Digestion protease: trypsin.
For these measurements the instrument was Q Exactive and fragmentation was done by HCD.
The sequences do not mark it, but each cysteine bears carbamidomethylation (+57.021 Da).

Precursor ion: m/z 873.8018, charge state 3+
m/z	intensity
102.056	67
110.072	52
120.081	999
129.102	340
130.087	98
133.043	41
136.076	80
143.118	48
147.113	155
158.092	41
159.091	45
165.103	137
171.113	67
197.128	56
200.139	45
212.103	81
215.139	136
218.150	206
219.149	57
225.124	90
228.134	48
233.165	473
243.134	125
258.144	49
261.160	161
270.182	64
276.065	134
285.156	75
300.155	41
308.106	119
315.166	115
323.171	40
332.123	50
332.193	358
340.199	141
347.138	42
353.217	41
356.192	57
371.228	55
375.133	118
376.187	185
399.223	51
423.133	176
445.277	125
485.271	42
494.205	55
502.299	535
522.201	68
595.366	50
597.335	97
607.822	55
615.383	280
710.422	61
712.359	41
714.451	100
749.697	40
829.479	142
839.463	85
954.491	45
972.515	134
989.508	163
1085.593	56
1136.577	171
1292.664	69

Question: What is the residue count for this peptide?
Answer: 24 amino acid residues.

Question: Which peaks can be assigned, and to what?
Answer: y1 +K = 147.113, y2 +A = 218.150, y3 +N = 332.193, y4 +L = 445.277, y5 +G = 502.299, y6 +L = 615.383, y7 +V = 714.451, y8 +D = 829.479, y9 +C = 989.508, y10 +F = 1136.577, y12 +GV = 1292.664, b2 +LF = 261.160, b3 +D = 376.187, b9 = 972.515, b10 +I = 1085.593, b11 2+ +E = 607.822, y1-H2O = 129.102, y1-NH3 = 130.087, y2-H2O = 200.139, y3-NH3 = 315.166, y5-NH3 = 485.271, a2 = 233.165, int LG-CO = 143.118, int LG = 171.113, int PN = 212.103, int IE-CO = 215.139, int IE-H2O = 225.124, int LN = 228.134, int IE = 243.134, int TGV = 258.144, int GVI = 270.182, int CD = 276.065, int GLN = 285.156, int ELG = 300.155, int FC = 308.106, int PNK = 340.199, int GLNA = 356.192, int TGVI = 371.228, int CDV = 375.133, int GVIE = 399.223, int FCD = 423.133, int VFCD = 522.201, int PNKTGV = 597.335, immonium E = 102.056, immonium F = 120.081, immonium C(cam) = 133.043

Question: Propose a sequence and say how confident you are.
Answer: LFDPNKTGVIELGVFCDVLGLNAK, 99%

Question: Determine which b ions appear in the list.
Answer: b2, b3, b9, b10 and b11.

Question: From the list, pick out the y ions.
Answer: y1, y2, y3, y4, y5, y6, y7, y8, y9, y10 and y12.